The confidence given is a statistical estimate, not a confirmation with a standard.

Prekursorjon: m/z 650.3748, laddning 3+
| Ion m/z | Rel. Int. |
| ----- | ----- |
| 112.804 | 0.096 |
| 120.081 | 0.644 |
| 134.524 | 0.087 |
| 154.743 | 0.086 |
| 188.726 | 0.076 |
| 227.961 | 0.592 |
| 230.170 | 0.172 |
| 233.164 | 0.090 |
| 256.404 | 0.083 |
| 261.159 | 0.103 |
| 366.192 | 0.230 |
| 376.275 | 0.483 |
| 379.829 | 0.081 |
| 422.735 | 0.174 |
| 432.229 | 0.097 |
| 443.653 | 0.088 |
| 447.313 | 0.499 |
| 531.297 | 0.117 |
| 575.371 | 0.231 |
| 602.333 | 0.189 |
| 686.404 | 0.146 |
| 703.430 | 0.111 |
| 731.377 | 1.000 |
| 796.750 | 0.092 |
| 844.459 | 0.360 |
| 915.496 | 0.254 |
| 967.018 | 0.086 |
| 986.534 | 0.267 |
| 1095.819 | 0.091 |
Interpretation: [+229.1629]-SDVAELAAFLQQAK[+229.1629]
Confidence: 99%
Modified residues: a TMT 6/10/11-plex tag on the N-terminus and a TMT 6/10/11-plex tag on K14 | Molecular formula: C82[13C]8H147N19[15N]2O26 | Calculated monoisotopic mass: 1948.1035 Da | Mass error: -0.5 ppm | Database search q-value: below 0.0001 | Protein: Calcyclin-binding protein (Dmel\CG3226, Q9W3Y3) | Residues: 8-21 | Stretches of unproven order: S1-D2, F9-L10
Annotation: 376.28 [y(1)]; 447.31 [y(2)]; 575.37 [y(3)]; 703.43 [y(4)]; 432.23 [b(2)]; 531.30 [b(3)]; 602.33 [b(4)]; 731.38 [b(5)]; 844.46 [b(6)]; 915.50 [b(7)]; 986.53 [b(8)]; 686.40 [y(4)-NH3]; 233.16 [int FL-CO]; 261.16 [int FL]; 120.08 [imm(F)]; 230.17 [intact tag]

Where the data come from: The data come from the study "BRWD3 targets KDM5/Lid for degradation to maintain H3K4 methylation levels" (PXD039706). Sample: Drosophila melanogaster. Sample details: material: embryos; time: 18-24 h after egg laying; extract: anti-HA immunoprecipitation; mixed conditions: BRWD3-HA IP and Oregon-R control IP, 3 replicates each. Enzymatic digestion was performed using trypsin. Tandem mass spectra were obtained on Orbitrap Fusion by means of HCD fragmentation.